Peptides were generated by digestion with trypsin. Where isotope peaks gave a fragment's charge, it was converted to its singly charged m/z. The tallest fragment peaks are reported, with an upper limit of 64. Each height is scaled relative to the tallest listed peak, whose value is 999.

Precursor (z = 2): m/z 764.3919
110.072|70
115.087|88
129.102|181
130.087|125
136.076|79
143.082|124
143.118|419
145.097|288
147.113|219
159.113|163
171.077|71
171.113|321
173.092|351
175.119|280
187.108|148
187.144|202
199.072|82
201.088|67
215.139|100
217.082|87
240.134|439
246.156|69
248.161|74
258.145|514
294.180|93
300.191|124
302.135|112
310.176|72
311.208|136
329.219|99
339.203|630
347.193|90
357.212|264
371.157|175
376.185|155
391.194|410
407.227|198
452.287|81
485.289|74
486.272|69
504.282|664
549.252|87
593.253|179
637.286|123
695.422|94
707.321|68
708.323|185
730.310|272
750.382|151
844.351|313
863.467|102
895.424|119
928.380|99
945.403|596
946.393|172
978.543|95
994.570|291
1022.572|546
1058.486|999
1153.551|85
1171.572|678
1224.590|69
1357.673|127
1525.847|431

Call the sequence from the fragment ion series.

Charge 2+ and m/z 764.3919 put the neutral mass of the precursor at 1526.769 Da.

y series, C-terminal residue first, counted from water plus a proton (19.018):
y1 175.119: +156.101 = R
y3 391.194: +216.075 = a gap, perhaps D + T, or E + S
y5 593.253: +202.059 = a gap, perhaps A + M, or D + S
y6 730.310: +137.057 = H
y7 844.351: +114.041 = N
y8 945.403: +101.052 = T
y9 1058.486: +113.083 = L/I
y10 1171.572: +113.086 = L/I
y12 1357.673: +186.101 = a gap, perhaps S + V
Last y ion to MH+: 170.10 = a gap, perhaps A + V, or G + L/I

The b ladder begins at 1.007 (a proton) and is read from the N-terminus:
b2 171.113: +170.106 = a gap, perhaps A + V, or G + L/I
b3 258.145: +87.032 = S
b4 357.212: +99.067 = V
b(n) 1022.572: +665.360 = unidentified residues

Joining the ladders at b 1022.572 and y 593.253: 87.04 = S
Joining the ladders at b 1022.572 and y 391.194: 115.02 = D

Putting the steps together: (170.106 Da)SVLLTNHSD(216.075 Da)R. This is not a full sequence. Any L could be I.

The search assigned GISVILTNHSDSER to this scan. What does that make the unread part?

The gap of 170.106 is GI, calculated 170.106.
The gap of 216.075 is SE, calculated 216.075.
The peptide's calculated mass is 1526.769 Da.

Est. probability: 0.99
Peak labels: 110.072 [H immonium]; 143.118 [a(2)]; 159.113 [int(SV-CO)]; 171.113 [b(2)]; 175.119 [y(1)]; 187.108 [int(SV)]; 187.144 [int(LT-CO)]; 199.072 [int(SE-H2O)]; 215.139 [int(LT)]; 217.082 [int(SE)]; 240.134 [b(3)-H2O]; 258.145 [b(3)]; 300.191 [int(ISV)]; 329.219 [a(4)]; 339.203 [b(4)-H2O]; 357.212 [b(4)]; 391.194 [y(3)]; 452.287 [b(5)-H2O]; 593.253 [y(5)]; 730.310 [y(6)]; 844.351 [y(7)]; 928.380 [y(8)-NH3]; 945.403 [y(8)]; 994.570 [a(10)]; 1022.572 [b(10)]; 1058.486 [y(9)]; 1153.551 [y(10)-H2O]; 1171.572 [y(10)]; 1357.673 [y(12)]